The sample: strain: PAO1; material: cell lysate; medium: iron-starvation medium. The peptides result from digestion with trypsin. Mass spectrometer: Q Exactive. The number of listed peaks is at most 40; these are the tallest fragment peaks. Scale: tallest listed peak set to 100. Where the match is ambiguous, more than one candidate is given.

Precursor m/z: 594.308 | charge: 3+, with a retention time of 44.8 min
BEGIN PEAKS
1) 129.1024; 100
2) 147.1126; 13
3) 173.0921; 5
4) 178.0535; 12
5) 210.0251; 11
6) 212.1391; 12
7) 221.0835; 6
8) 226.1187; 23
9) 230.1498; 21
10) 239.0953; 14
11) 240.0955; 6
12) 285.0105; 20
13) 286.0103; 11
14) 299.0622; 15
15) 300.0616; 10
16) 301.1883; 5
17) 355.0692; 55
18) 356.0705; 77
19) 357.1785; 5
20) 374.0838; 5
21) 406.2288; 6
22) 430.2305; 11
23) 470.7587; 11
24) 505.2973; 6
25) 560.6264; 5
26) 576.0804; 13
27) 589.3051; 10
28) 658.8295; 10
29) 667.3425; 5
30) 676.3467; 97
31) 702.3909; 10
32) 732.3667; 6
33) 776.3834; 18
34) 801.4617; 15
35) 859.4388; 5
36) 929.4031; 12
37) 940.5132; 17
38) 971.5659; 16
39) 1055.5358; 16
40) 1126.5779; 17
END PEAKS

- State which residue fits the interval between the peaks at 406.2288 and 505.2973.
  The spacing comes out at 99.0685. That corresponds to valine (V), residue mass 99.0684.

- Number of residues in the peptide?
  Its length is 17 residues.

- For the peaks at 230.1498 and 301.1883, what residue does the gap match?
  The step is 71.0385; alanine (A) has residue mass 71.0371 and matches it.

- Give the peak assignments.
  147.1126 [y1 +K] | 406.2288 [y4 +TGT] | 505.2973 [y5 +V] | 940.5132 [y9] | 470.7587 [y9(2+)] | 1055.5358 [y10 +D] | 1126.5779 [y11 +A] | 676.3467 [y13(2+) +PQ] | 776.3834 [y15(2+) +AE] | 560.6264 [y16(3+) +K] | 230.1498 [b2 +TK] | 301.1883 [b3 +A] | 430.2305 [b4 +E] | 129.1024 [y1-H2O] | 667.3425 [y13-H2O(2+)] | 212.1391 [b2-H2O]

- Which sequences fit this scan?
  TKAEPQADGSYKVTGTK (confident)